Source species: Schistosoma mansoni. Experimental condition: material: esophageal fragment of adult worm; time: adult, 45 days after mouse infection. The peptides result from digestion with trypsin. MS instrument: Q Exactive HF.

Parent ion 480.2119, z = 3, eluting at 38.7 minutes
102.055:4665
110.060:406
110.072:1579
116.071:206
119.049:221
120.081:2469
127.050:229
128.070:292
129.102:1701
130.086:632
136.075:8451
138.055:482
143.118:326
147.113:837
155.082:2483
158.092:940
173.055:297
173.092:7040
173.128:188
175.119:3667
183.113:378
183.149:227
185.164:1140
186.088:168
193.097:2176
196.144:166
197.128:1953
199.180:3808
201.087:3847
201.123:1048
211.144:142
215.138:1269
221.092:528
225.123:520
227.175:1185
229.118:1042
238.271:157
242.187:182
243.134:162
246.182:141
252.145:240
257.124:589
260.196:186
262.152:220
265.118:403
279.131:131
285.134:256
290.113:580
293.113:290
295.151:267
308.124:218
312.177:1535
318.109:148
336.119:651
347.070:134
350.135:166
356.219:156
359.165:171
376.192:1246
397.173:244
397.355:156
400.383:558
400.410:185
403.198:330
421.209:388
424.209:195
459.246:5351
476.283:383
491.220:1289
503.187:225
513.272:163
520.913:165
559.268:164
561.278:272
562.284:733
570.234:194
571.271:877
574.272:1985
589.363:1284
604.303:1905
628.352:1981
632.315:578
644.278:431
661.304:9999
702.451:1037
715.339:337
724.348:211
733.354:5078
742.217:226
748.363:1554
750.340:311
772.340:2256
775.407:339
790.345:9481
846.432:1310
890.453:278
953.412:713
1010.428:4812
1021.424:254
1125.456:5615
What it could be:
1. AEIDGYESDFHR	confident
Error: -1.5 ppm
Matched intensity: 65%
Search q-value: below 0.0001
Taxon: Schistosoma mansoni
Interpreted peaks: 175.119 y1+ | 312.177 y2+ | 459.246 y3+ | 574.272 y4+ | 661.304 y5+ | 790.345 y6+ | 953.412 y7+ | 1010.428 y8+ | 1125.456 y9+ | 201.087 b2+ | 158.092 y1-NH3+ | 295.151 y2-NH3+ | 644.278 y5-NH3+ | 772.340 y6-H2O+ | 173.092 a2+ | 173.055 int DG | 193.097 int GY-CO | 201.123 int ID-CO | 215.138 int EI-CO | 221.092 int GY | 225.123 int EI-H2O | 229.118 int ID | 243.134 int EI | 265.118 int YE-CO | 285.134 int FH | 293.113 int YE | 336.119 int DGY | 350.135 int GYE | 102.055 imm E | 110.072 imm H | 120.081 imm F | 136.075 imm Y